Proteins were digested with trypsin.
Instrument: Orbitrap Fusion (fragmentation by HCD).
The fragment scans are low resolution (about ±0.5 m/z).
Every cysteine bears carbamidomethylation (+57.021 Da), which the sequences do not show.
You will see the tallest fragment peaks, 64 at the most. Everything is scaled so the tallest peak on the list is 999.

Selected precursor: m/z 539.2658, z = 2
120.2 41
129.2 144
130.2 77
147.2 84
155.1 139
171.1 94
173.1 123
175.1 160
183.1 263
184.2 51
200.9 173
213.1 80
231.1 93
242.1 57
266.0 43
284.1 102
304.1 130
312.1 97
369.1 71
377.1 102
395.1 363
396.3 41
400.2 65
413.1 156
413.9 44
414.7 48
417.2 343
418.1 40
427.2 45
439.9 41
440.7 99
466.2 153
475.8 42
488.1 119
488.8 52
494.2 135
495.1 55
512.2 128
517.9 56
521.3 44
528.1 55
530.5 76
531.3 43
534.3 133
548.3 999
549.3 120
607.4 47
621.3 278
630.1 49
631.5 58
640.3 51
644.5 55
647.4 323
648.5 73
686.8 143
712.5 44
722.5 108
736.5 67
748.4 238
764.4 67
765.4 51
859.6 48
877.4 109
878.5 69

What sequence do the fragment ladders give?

The 2+ precursor ion, m/z 539.2658, has neutral mass 1076.517 Da.

The y-ion series, read from the C-terminus, with a start of 19.018 (water plus a proton):
y1 175.1: +156.1 = R
y2 304.1: +129.0 = E
y3 417.2: +113.1 = L/I
y4 548.3: +131.1 = M
y5 647.4: +99.1 = V
y6 748.4: +101.0 = T
y7 877.4: +129.0 = E
Interval from the last y ion to the full peptide (MH+): 200.1 = a gap (could be A + E, or L/I + S, or T + V, in either order)

Reading, N- to C-terminus: [200.1 Da]ETVMLER (unresolved stretches are given as masses). L is written for L/I.

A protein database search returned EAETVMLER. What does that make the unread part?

- EA: calculated 200.080, observed 200.1
Calculated mass 1076.517 Da; observed 1076.517 Da.

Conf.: 99%
Annotated peaks:
173.1  a2
175.1  y1
183.1  b2-18
304.1  y2
312.1  b3-18
400.2  y3-17
413.1  b4-18
413.9  b4-18 M+1
417.2  y3
418.1  y3 M+1
512.2  b5-18
548.3  y4
549.3  y4 M+1
647.4  y5
648.5  y5 M+1
748.4  y6
877.4  y7
878.5  y7 M+1